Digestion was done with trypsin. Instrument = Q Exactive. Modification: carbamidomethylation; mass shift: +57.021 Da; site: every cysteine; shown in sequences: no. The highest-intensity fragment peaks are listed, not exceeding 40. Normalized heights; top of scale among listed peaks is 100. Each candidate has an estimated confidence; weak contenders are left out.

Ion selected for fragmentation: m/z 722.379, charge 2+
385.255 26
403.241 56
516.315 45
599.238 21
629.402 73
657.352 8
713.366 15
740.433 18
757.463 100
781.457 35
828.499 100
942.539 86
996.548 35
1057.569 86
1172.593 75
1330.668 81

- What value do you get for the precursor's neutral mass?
  It is 1442.743 Da, since (m/z − 1.00728) × 2 gives that value.

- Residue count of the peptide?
  The peptide is 13 residues long.

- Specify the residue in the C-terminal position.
  R (arginine).

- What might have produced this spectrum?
  LGTDDNAQLLDIR 99%

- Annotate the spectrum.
  m/z 757.463: y6
m/z 828.499: y7
m/z 1057.569: y9
m/z 942.539: y8
m/z 1330.668: y12
m/z 1172.593: y10
m/z 629.402: y5
m/z 516.315: y4
m/z 599.238: b6-NH3
m/z 740.433: y6-NH3
m/z 713.366: precursor-H2O 2+